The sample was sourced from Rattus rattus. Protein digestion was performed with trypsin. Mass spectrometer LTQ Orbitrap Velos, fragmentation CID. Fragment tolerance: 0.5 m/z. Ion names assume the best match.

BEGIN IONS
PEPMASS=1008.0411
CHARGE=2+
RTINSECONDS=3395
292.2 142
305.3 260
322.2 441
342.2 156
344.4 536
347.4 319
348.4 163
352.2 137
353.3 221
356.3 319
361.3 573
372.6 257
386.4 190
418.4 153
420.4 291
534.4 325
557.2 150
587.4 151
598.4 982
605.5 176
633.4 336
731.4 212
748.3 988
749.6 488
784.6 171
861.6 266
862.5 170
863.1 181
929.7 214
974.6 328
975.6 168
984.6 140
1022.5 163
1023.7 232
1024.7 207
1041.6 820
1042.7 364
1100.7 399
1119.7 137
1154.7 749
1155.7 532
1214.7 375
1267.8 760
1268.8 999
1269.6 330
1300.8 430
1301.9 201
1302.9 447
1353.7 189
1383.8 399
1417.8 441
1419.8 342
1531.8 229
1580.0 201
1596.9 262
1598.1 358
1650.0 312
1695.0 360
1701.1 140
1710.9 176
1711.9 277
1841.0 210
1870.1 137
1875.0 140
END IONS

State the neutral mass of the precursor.
Take the m/z, subtract 1.00728, multiply what remains by 2, and you get 2014.068 Da.

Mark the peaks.
322.2 [y(2) +FR], 598.4 [y(4) +LY], 784.6 [y(6) +AD], 984.6 [y(8) +SL], 1041.6 [y(9) +G], 1154.7 [y(10) +L], 1267.8 [y(11) +L], 420.4 [b(1) +(itraq8)-D], 534.4 [b(2) +N], 633.4 [b(3) +V], 748.3 [b(4) +D], 861.6 [b(5) +L], 974.6 [b(6) +L], 1417.8 [b(11)], 1841.0 [b(14) +LYF], 305.3 [y(2)-NH3], 1023.7 [y(9)-H2O], 731.4 [b(4)-NH3], 1214.7 [b(9)-NH3], 862.5 [b(5) 13C], 975.6 [b(6) 13C], 1042.7 [y(9) 13C], 1155.7 [y(10) 13C]

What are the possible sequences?
(itraq8)-DNVDLLGSLADLYFR, probability 0.99

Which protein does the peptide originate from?
Anaphase promoting complex subunit 7 (Anapc7, D3ZIT4, Rattus norvegicus), residues 302 to 316.